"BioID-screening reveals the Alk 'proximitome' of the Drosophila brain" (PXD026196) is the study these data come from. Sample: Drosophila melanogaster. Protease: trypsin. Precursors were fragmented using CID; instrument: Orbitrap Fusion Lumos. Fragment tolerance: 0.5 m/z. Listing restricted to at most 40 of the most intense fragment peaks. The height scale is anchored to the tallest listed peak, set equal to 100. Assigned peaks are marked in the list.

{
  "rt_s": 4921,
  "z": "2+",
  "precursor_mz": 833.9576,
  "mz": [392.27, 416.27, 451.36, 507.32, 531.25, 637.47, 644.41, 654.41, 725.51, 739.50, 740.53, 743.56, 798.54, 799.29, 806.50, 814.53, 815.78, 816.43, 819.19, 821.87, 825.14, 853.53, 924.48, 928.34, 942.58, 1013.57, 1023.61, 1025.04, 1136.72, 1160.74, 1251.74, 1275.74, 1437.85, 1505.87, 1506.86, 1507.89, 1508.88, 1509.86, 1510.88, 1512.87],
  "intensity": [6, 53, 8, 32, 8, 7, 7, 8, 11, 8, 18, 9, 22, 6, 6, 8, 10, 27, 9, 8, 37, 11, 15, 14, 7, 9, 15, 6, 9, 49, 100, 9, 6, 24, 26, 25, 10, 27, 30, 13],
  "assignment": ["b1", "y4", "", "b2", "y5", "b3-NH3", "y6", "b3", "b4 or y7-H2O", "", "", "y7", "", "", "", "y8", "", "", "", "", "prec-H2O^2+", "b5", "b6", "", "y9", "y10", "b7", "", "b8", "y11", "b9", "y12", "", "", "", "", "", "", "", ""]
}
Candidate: [TMTpro]-SDFAQAVIDAGLR - very strong, 99%
Molecular formula: C67[13C]7H120N18[15N]2O23
Calculated mass: 1665.9011 Da
Matched intensity: 58%
Protein's organism: Drosophila melanogaster
Observed mass: 1665.901 Da
Order not shown by the fragments: A10-R13